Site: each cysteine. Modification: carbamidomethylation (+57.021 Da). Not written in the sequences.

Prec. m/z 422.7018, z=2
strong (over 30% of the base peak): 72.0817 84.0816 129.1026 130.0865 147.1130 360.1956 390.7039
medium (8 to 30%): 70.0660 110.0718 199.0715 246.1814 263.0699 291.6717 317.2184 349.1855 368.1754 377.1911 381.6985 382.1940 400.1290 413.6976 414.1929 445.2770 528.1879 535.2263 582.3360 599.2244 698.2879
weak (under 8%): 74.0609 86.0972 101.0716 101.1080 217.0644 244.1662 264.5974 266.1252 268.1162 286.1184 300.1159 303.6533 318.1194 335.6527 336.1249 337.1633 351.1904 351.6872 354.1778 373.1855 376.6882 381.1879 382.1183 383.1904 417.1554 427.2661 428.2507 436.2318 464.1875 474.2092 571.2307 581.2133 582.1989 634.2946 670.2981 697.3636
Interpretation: M[Oxidation]DHQAVK (prob. 99%)
Monoisotopic mass: 843.3909 Da; Precursor error: -2.2 ppm; Share of listed intensity explained: 77%; Backbone bonds with an ion: 6 of 6; From protein: 5'-3' exoribonuclease 1 (XRN1, P22147); Stretches of unproven order: none
Fragment ions:
147.1130 y1
390.7039 p-CH4SO++
129.1026 y1-H2O
130.0865 y1-NH3
72.0817 imm V
84.0816 imm K-NH3
291.6717 y5++
599.2244 b5
110.0718 imm H
582.3360 y5
246.1814 y2
445.2770 y4
528.1879 b4
263.0699 b2
698.2879 b6
317.2184 y3
413.6976 p-H2O++
199.0715 b2-CH4SO
414.1929 p-NH3++
535.2263 b5-CH4SO
400.1290 b3
349.1855 y6++
300.1159 b5++
266.1252 HQ internal
634.2946 b6-CH4SO
436.2318 HQAV internal
428.2507 y4-NH3
697.3636 y6
382.1183 b3-H2O
101.0716 imm Q
427.2661 y4-H2O
337.1633 HQA internal
670.2981 a6
571.2307 a5
264.5974 b4++
101.1080 imm K
464.1875 b4-CH4SO
581.2133 b5-H2O
582.1989 b5-NH3

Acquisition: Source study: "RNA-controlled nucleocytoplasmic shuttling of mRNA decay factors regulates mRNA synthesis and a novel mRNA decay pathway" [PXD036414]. The sample under study is from Saccharomyces cerevisiae. The protease used was trypsin. Run on Q Exactive, fragmented with HCD.